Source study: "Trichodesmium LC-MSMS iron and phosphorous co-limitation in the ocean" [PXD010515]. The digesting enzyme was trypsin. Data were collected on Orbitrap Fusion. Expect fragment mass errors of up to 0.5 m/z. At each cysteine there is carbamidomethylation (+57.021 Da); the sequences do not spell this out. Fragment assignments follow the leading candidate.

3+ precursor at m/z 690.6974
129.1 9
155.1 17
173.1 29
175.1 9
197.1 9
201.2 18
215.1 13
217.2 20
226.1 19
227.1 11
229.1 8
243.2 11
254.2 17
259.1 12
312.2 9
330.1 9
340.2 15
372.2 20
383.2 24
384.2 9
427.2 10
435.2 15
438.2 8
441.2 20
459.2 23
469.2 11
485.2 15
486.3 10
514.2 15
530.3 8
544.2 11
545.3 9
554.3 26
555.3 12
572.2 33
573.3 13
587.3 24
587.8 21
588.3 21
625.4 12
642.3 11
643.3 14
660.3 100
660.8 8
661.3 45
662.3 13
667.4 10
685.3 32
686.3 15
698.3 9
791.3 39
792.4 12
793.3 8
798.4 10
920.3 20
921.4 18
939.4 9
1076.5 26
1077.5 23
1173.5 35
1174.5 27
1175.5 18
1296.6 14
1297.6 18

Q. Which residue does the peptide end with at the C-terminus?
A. Lysine, i.e. K.

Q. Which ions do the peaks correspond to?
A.
- y4, 435.2
- y6 +PQ, 660.3
- y7 +M, 791.3
- y8 +E, 920.3
- y10 +GV, 1076.5
- y11 +P, 1173.5
- y11^2, 587.3
- b2 +SL, 201.2
- b3 +E, 330.1
- b4 +E, 459.2
- b5 +L, 572.2
- b6 +I, 685.3
- b7 +I, 798.4
- y6-H2O, 642.3
- y6-NH3, 643.3
- b3-H2O, 312.2
- b4-H2O, 441.2
- b5-H2O, 554.3
- b6-H2O, 667.4
- a2, 173.1
- a5, 544.2
- b5-H2O isotope, 555.3
- b5 isotope, 573.3
- b6 isotope, 686.3
- y7 isotope, 792.4
- y11 isotope, 1174.5

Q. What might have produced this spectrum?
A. SLEELIIVPGVEMPQNSSK
Est. probability: 0.99

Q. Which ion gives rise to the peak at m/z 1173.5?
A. Ion y11 is the peak at m/z 1173.5: the last 11 residues (PGVEMPQNSSK), charge 1+.

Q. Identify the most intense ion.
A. Assignment for m/z 660.3: y6, i.e. the last 6 residues (PQNSSK), charge 1+.

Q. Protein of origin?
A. Clostridial hydrophobic (Tery_2459, Q112A3), residues 276 to 294.